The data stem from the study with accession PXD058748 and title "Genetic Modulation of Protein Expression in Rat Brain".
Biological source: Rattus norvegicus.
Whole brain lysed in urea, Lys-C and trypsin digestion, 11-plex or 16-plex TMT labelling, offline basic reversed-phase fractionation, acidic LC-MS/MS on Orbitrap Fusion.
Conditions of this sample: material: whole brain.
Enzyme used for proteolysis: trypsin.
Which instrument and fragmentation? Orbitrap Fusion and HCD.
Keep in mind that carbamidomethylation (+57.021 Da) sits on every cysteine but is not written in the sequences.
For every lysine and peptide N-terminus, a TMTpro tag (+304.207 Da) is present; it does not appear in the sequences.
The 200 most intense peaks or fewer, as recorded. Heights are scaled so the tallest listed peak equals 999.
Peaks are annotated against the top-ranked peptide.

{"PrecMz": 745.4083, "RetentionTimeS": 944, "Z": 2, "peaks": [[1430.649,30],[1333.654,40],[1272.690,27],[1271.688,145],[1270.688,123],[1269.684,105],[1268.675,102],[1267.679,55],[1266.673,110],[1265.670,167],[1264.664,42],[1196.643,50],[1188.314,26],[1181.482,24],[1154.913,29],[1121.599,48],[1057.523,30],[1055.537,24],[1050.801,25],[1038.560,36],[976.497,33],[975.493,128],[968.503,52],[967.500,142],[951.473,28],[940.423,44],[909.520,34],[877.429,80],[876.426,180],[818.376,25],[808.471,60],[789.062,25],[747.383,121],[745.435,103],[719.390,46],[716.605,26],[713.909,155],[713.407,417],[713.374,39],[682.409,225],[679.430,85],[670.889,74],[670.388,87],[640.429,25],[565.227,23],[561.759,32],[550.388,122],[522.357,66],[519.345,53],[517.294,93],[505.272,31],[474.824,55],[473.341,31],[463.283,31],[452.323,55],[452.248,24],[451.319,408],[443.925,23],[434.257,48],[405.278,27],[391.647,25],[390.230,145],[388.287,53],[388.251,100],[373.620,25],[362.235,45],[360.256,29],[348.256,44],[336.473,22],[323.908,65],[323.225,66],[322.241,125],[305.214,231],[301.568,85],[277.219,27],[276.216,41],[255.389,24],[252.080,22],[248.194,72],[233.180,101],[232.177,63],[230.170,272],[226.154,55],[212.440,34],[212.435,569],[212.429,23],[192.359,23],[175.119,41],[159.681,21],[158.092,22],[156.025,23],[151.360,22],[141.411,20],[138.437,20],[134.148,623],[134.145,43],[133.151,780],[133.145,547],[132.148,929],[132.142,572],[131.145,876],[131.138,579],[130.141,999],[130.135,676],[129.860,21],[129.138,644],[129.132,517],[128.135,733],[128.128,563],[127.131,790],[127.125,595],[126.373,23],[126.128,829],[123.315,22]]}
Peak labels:
451.319	y1
550.388	y2
679.430	y3
808.471	y4
909.520	y5
1038.560	y6
452.248	b1
940.423	b5
517.294	b2-CH4SO
747.383	b4-CH4SO
876.426	b5-CH4SO
975.493	b6-CH4SO
713.407	parent-CH4SO 2+
305.214	cleaved tag
126.128	reporter
127.125	reporter
127.131	reporter
128.128	reporter
128.135	reporter
129.132	reporter
129.138	reporter
130.135	reporter
130.141	reporter
131.138	reporter
131.145	reporter
132.142	reporter
132.148	reporter
133.145	reporter
133.151	reporter
134.145	reporter
134.148	reporter
452.323	y1 iso1
713.909	parent-CH4SO 2+ iso1
877.429	b5-CH4SO iso1
976.497	b6-CH4SO iso1
Best match: M(ox)ETEEVK (probable)
PTMs: oxidation on M1 | Chemical formula: C51[13C]14H110N10[15N]4O22S | Calculated monoisotopic mass: 1488.7991 Da | Matched intensity: 73% | Cleavages seen: 6 of 6 | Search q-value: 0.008 | Measured neutral mass: 1488.802 Da | Residues the ladder does not order: none